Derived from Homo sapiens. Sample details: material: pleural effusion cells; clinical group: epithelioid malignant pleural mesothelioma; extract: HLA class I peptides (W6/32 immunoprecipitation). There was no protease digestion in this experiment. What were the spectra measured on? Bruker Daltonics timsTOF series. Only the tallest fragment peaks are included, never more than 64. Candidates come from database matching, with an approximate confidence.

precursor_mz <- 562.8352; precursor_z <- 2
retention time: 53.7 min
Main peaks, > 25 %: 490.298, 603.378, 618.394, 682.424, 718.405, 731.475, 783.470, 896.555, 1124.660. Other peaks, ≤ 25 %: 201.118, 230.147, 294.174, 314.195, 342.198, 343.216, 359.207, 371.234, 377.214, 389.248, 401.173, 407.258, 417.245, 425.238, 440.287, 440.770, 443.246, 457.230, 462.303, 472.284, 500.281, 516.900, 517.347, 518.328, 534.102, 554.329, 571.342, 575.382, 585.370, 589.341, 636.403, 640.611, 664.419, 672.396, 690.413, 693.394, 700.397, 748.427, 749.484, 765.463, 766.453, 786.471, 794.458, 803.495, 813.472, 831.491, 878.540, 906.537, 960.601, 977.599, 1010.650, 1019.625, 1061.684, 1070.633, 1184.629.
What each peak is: 294.174 (y2 +KF), 407.258 (y3 +L), 554.329 (y4 +F), 682.424 (y5 +K), 783.470 (y6 +T), 896.555 (y7 +I), 342.198 (b3 +DII), 443.246 (b4 +T), 571.342 (b5 +K), 718.405 (b6 +F), 831.491 (b7 +L), 389.248 (y3-H2O), 765.463 (y6-H2O), 766.453 (y6-NH3), 878.540 (y7-H2O), 425.238 (b4-H2O), 700.397 (b6-H2O), 813.472 (b7-H2O), 201.118 (a2), 690.413 (a6), 803.495 (a7), 1124.660 (parent), 230.147 (internal-TK), 359.207 (internal-TKF-H2O), 377.214 (internal-TKF), 490.298 (internal-ITKF), 517.347 (internal-KFLK)
Proposed peptide: DIITKFLKF [confident]
Mods: none | Monoisotopic mass: 1123.6641 Da | Cleavages seen: 6 of 8 | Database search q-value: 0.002 | Protein: Pre-mRNA-splicing factor 18 (PRPF18, Q99633) | Protein positions: 186-194 | Measured neutral mass: 1123.656 Da | Order not fixed by the main ion series: D1-I2, K8-F9